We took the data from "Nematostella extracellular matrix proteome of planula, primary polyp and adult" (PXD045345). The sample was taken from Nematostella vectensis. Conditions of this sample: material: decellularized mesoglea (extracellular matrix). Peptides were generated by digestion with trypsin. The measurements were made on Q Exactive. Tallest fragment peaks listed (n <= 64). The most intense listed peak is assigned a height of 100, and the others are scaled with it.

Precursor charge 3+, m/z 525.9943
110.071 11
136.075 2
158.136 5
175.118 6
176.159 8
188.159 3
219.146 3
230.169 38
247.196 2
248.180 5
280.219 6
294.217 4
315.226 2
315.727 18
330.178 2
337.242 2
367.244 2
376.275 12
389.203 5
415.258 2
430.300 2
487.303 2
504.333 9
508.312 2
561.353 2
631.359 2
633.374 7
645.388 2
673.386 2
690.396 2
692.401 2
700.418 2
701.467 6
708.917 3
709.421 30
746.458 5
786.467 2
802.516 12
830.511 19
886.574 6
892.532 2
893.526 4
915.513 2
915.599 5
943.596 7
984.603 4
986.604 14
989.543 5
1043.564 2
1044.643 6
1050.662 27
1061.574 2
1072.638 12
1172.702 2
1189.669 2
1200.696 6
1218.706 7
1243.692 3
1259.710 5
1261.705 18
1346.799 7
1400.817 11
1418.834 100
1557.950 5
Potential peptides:
- (tmt)-K(tmt)NELEQK(tmt) [almost certain]
Formula: C61[13C]12H125N14[15N]3O20
Explained intensity: 30%
Bond coverage: 6 of 6
From protein: 26S proteasome non-ATPase regulatory subunit 14 (NEMVEDRAFT_v1g239961, A7RQF7)
Location: 210-216
Taxon: Nematostella vectensis
Order not shown by the fragments: none
Peak annotations: 230.169: tag ion, 830.511: b(3), 802.516: a(3), 1072.638: b(5), 376.275: y(1), 504.333: y(2), 633.374: y(3), 943.596: b(4), 1044.643: a(5), 1200.696: b(6), 701.467: b(2), 746.458: y(4), 915.599: a(4), 989.543: y(6), 294.217: b(1)++, 487.303: y(2)-NH3, 1172.702: a(6)